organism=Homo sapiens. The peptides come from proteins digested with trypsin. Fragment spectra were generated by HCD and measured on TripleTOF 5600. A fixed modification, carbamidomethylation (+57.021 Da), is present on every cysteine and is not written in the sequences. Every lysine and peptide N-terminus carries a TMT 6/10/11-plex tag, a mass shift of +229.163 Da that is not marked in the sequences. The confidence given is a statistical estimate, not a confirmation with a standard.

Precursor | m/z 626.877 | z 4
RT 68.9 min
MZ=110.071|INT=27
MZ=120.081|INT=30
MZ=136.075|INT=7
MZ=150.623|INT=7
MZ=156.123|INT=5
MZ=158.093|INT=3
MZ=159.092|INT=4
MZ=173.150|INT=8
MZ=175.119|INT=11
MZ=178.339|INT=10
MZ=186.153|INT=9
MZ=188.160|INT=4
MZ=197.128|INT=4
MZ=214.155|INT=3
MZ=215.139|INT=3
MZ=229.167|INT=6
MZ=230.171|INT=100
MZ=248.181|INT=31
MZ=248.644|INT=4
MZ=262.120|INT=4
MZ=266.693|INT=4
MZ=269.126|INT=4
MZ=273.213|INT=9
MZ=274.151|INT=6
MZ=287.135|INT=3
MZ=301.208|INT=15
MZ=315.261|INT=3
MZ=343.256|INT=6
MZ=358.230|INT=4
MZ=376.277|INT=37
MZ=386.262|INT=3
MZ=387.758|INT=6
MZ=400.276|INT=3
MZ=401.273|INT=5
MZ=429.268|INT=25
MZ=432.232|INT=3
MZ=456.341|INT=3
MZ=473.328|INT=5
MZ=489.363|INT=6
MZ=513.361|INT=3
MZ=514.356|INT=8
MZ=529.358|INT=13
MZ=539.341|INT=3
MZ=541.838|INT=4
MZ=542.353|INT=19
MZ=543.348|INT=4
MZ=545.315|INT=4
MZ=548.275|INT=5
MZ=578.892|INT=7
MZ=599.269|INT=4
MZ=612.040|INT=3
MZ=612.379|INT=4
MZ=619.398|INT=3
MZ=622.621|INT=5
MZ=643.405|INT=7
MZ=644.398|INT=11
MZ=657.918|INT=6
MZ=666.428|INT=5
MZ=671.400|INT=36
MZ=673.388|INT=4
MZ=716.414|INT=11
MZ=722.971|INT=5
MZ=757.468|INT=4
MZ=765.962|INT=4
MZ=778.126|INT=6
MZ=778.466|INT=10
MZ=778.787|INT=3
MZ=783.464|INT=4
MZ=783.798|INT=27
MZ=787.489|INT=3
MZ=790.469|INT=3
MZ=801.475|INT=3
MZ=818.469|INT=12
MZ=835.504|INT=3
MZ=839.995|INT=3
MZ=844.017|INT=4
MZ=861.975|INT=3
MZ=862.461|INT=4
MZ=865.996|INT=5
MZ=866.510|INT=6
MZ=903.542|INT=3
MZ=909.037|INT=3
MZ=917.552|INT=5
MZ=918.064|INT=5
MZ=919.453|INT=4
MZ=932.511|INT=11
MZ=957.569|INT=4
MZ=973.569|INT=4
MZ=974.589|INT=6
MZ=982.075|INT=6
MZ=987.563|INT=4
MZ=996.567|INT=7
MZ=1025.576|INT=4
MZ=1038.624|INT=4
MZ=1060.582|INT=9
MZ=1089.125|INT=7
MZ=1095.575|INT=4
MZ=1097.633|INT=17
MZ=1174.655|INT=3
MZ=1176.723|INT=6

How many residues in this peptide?
15 residues.

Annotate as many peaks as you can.
376.277,y1
266.693,y2²⁺
387.758,y4²⁺
903.542,y5
974.589,y6
666.428,y7²⁺
722.971,y8²⁺
844.017,y10²⁺
917.552,y11²⁺
612.040,y11³⁺
982.075,y12²⁺
1038.624,y13²⁺
301.208,b1
429.268,b2
542.353,b3
671.400,b4
818.469,b5
932.511,b6
1060.582,b7
765.962,b9²⁺
801.475,b10²⁺
865.996,b11²⁺
643.405,y3-H2O
644.398,y3-NH3
757.468,y4-NH3
957.569,y6-NH3
657.918,y7-NH3²⁺
835.504,y10-NH3²⁺
909.037,y11-NH3²⁺
973.569,y12-NH3²⁺
273.213,a1
401.273,a2
514.356,a3
790.469,a5
622.621,p-NH3⁴⁺
120.081,imm. F
230.171,intact tag
612.379,y11³⁺+i

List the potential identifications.
AQLEFNQIKAEIERK, probability 99%

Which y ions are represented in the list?
y1, y2, y4, y5, y6, y7, y8, y10, y11, y12 and y13.

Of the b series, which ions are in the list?
b1, b2, b3, b4, b5, b6, b7, b9, b10 and b11.

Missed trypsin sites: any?
The chain stayed uncut after K9 and R14, which makes 2.

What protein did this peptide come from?
Myosin-6 (MYH6, P13533), residues 1563 to 1577 (not unique: other genes encoding it, 1).